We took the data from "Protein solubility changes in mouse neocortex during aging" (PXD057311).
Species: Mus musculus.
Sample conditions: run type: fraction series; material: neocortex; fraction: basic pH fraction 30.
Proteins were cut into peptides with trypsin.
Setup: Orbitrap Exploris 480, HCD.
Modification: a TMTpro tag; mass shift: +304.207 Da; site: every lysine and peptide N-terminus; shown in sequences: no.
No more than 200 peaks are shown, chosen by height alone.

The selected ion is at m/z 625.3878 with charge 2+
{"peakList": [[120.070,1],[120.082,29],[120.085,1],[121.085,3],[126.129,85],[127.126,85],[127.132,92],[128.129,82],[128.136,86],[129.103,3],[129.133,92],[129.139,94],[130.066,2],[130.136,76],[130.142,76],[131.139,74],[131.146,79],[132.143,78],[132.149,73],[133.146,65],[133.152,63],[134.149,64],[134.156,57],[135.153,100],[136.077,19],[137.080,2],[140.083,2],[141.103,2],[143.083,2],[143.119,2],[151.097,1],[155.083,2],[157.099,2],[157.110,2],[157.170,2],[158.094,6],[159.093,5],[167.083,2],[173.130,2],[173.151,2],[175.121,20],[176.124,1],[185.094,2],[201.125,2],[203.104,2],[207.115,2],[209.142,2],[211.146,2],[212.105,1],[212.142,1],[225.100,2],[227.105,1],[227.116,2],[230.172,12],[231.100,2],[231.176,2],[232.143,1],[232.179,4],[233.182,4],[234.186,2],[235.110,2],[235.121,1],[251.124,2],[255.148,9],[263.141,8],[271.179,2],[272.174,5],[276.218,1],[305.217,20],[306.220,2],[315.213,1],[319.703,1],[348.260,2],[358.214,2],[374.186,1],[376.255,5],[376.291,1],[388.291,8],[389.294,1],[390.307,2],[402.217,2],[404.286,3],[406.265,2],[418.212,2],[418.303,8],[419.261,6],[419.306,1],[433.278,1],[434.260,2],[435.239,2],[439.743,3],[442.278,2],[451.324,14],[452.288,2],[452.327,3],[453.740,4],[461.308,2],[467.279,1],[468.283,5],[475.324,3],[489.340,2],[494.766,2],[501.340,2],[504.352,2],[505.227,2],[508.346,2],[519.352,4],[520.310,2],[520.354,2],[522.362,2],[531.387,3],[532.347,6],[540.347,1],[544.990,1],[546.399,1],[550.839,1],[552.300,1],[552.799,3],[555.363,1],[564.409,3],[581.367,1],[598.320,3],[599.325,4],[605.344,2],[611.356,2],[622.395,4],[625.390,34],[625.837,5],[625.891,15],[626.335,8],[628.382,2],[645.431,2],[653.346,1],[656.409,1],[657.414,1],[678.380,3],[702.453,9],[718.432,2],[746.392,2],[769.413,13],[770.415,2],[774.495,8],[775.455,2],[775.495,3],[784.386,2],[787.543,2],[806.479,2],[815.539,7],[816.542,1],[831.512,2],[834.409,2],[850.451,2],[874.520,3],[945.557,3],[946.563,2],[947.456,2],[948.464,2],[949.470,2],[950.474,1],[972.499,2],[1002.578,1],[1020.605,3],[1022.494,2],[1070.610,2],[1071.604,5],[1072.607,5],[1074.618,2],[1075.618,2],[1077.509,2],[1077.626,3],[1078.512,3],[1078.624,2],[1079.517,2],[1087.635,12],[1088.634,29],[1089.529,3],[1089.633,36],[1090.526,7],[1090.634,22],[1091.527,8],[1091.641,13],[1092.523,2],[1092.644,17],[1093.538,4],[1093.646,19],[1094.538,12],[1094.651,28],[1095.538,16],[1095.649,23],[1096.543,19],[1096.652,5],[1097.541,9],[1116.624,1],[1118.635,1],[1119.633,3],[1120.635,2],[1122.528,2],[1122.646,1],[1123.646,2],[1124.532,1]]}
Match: NLLGLYPR [very high, 99%]
Modified residues: only the fixed ones
Theoretical neutral mass: 1248.7515 Da
Mass error: +7.6 ppm
Backbone bonds with an ion: 7 of 7
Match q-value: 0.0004
Observed mass: 1248.761 Da
Peak assignments: 126.129 -> reporter ion, 127.126 -> reporter ion, 127.132 -> reporter ion, 128.129 -> reporter ion, 128.136 -> reporter ion, 129.133 -> reporter ion, 129.139 -> reporter ion, 130.136 -> reporter ion, 130.142 -> reporter ion, 131.139 -> reporter ion, 131.146 -> reporter ion, 132.143 -> reporter ion, 132.149 -> reporter ion, 133.146 -> reporter ion, 133.152 -> reporter ion, 134.149 -> reporter ion, 134.156 -> reporter ion, 135.153 -> reporter ion, 136.077 -> imm. Y, 137.080 -> imm. Y isotope, 157.110 -> y1-H2O, 158.094 -> y1-NH3, 175.121 -> y1, 176.124 -> y1 isotope, 255.148 -> y2-NH3, 272.174 -> y2, 305.217 -> intact tag, 306.220 -> intact tag isotope, 418.212 -> y3-NH3, 419.261 -> b1, 435.239 -> y3, 504.352 -> a2, 532.347 -> b2, 605.344 -> y5, 625.390 -> p++, 625.891 -> p++ isotope, 645.431 -> b3, 702.453 -> b4, 718.432 -> y6, 787.543 -> a5, 815.539 -> b5, 816.542 -> b5 isotope, 831.512 -> y7